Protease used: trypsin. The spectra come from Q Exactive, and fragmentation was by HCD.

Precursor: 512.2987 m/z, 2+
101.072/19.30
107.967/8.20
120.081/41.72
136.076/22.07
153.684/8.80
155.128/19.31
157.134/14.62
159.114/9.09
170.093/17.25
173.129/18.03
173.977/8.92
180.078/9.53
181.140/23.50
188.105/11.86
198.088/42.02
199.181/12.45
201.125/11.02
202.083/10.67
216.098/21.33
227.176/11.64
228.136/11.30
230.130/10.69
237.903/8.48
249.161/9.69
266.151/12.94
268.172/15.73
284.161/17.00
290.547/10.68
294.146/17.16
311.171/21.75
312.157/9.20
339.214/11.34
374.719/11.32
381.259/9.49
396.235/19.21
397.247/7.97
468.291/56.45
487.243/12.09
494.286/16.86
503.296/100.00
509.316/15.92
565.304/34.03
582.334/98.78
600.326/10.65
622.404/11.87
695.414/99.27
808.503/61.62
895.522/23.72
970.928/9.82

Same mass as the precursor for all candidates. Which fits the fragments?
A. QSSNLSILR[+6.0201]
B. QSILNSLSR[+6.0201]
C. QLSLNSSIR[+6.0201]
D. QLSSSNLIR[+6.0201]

B: QSILNSLSR[+6.0201]. Count of matched b and y ions: 4 for A, 9 for B, 6 for C and 3 for D.

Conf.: very strong, 99%
Ion assignments:
  503.30 precursor-H2O^2
  695.41 y6
  582.33 y5
  808.50 y7
  468.29 y4
  198.09 b2-H2O
  565.30 y5-NH3
  895.52 y8
  181.14 y1
  311.17 b3-H2O
  216.10 b2
  101.07 a1
  396.24 y7-NH3^2
  173.13 internal-SI-CO
  268.17 y2
  199.18 internal-IL-CO
  188.11 a2
  227.18 internal-IL
  228.14 internal-LN
  201.13 internal-SI
  202.08 internal-NS
  381.26 y3
  312.16 b3-NH3